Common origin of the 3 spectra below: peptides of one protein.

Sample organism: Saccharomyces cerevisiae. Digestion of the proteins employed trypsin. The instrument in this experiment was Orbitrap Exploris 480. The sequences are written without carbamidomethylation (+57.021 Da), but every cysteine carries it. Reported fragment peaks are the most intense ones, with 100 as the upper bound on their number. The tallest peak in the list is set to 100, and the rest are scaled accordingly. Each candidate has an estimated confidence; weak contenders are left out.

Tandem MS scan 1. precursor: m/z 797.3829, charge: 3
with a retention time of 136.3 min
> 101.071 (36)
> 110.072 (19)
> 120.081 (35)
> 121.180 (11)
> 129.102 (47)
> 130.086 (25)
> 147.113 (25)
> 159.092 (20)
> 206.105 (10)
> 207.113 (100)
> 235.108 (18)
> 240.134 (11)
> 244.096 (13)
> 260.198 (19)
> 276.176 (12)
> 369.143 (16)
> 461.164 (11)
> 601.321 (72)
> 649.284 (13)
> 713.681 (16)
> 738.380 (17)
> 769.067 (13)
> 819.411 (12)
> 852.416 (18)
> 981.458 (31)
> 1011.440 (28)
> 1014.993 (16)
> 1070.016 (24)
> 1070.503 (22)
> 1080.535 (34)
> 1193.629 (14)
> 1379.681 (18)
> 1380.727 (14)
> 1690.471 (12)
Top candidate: SFQDEFKEWLVENHPDELK (very high)
Matched peaks:
mz,ion
101.07,imm(Q)
110.07,imm(H)
120.08,imm(F)
129.10,y1-H2O
130.09,y1-NH3
147.11,y1
159.09,imm(W)
207.11,a2
235.11,b2
260.20,y2
461.16,b4-NH3
601.32,y5
738.38,y6
852.42,y7
981.46,y8
1011.44,b8
1070.02,y17-NH3^2
1080.54,y9
1193.63,y10
1379.68,y11

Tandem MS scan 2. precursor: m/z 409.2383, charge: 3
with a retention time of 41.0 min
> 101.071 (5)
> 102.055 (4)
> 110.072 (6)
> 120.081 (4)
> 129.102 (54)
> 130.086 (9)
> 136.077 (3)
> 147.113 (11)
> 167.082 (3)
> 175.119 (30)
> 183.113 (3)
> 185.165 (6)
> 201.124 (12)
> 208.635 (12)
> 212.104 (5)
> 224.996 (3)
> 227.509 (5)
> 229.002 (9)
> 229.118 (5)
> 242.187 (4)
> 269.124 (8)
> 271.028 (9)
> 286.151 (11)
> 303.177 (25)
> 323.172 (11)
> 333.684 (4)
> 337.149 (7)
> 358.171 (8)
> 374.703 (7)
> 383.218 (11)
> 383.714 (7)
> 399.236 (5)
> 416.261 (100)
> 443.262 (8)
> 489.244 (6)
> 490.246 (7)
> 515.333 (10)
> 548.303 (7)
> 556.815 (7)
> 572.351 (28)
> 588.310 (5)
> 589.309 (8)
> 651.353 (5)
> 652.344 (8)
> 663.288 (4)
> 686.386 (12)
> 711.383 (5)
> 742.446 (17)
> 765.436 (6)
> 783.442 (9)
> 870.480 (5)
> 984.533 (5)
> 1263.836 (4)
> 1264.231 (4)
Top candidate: LKNSPNGVIQR (very high)
Matched peaks:
mz,ion
101.07,imm(Q)
175.12,y1
208.64,y3^2
212.10,internal PN
242.19,b2
269.12,internal PNG
286.15,y2-NH3
303.18,y2
383.71,y7-NH3^2
399.24,y3-NH3
416.26,y3
443.26,b4
515.33,y4
548.30,y10-NH3^2
556.82,y10^2
572.35,y5
686.39,y6
711.38,b7
783.44,y7
870.48,y8
984.53,y9

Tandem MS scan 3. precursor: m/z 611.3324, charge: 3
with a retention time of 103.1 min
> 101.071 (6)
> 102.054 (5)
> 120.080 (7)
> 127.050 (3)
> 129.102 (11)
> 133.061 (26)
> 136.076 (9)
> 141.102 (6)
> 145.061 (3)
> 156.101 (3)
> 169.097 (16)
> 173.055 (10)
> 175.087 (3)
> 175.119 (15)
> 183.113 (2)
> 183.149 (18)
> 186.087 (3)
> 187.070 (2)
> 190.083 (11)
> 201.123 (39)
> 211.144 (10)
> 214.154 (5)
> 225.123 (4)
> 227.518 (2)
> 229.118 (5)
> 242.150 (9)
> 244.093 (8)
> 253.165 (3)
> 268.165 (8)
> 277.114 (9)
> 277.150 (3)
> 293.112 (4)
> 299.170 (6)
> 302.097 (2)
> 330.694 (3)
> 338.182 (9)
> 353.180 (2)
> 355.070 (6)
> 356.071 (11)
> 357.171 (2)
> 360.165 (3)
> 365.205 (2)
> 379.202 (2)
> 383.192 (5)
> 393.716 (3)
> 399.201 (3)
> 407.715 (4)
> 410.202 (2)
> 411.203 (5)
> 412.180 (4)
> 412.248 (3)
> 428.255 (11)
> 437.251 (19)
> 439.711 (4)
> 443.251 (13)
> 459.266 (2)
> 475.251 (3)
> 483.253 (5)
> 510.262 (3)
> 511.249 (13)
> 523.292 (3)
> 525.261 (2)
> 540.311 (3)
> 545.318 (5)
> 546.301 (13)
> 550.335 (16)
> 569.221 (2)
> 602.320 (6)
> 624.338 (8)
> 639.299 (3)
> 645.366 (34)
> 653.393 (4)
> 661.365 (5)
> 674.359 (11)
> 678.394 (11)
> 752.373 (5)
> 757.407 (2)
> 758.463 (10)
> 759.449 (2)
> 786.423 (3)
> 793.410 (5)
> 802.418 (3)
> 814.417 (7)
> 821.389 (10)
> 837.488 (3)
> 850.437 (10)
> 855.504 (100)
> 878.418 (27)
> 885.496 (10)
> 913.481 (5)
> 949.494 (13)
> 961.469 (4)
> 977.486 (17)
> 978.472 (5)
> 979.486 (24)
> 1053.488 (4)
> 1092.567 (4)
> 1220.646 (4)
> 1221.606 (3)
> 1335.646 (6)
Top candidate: LRFQEM(+15.99)GVPIVSNIGR (very high)
Matched peaks:
mz,ion
101.07,imm(Q)
102.05,imm(E)
120.08,imm(F)
175.12,y1
253.17,b2-NH3
411.20,b6^2
428.26,y8^2
439.71,b7^2
459.27,y4
545.32,b4
546.30,y5
645.37,y6
674.36,b5
814.42,b7-CH4SO
821.39,b6
837.49,y8-H2O
855.50,y8
878.42,b7
913.48,b8-CH4SO
949.49,a8
977.49,b8

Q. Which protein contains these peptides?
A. Small ribosomal subunit protein bS1m (MRP51, Q02950).

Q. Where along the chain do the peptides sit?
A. LRFQEMGVPIVSNIGR (88-103), SFQDEFKEWLVENHPDELK (152-170), LKNSPNGVIQR (214-224).

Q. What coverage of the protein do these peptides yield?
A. A total of 46 of 344 residues (13%).